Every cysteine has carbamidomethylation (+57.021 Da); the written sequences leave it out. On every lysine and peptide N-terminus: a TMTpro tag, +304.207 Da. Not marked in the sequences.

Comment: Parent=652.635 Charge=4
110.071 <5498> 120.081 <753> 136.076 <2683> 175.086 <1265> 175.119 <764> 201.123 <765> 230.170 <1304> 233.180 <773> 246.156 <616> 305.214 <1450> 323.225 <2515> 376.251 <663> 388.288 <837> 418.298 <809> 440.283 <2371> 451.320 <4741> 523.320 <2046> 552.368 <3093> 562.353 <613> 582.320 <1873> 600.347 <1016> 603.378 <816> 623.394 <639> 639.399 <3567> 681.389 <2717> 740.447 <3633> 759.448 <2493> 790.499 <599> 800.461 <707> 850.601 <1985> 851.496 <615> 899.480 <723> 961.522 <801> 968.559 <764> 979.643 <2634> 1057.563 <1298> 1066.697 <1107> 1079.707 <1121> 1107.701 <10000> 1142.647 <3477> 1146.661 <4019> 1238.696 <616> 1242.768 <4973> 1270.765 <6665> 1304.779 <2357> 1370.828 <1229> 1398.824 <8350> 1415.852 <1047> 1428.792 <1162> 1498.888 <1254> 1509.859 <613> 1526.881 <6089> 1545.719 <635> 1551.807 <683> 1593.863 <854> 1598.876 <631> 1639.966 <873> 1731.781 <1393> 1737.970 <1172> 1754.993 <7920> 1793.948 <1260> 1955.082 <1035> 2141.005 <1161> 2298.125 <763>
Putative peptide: LKEQYQQLDITSTK
Probability correct: 0.99
Modifications: only the fixed ones
Chemical formula: C98[13C]21H198N22[15N]6O35
Theoretical neutral mass: 2606.5101 Da
Intensity explained: 57%
Backbone bonds with an ion: 13 of 13
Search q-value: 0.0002
Source protein: Coiled coil domain containing 88A (Ccdc88a, A0ABK0LW68)
Location: 1292-1305
Species: Rattus norvegicus
Order taken from the database: none
Peak identities: b_4 (1107.70); b_6 (1398.82); b_9 (1754.99); b_5 (1270.77); b_7 (1526.88); a_5 (1242.77); y_1 (451.32); y_4 (740.45); y_3 (639.40); y_2 (552.37); Imm-Y (136.08); b_3 (979.64); b_2 (850.60); intact tag (305.21); a_7 (1498.89); a_6 (1370.83); b_9-NH3 (1737.97); a_4 (1079.71); b_8 (1639.97); b_1 (418.30); y_6 (968.56); b_7-NH3 (1509.86); internal KE (562.35)

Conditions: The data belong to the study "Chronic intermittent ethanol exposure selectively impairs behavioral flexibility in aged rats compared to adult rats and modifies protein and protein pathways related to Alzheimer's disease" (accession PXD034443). organism=Rattus norvegicus. Sample details: material: hippocampus; time: aged (70 weeks old at start); tmt mix: ethanol gavage and water gavage rats; fraction: 11. Peptides were generated by digestion with trypsin. Which instrument? Q Exactive HF.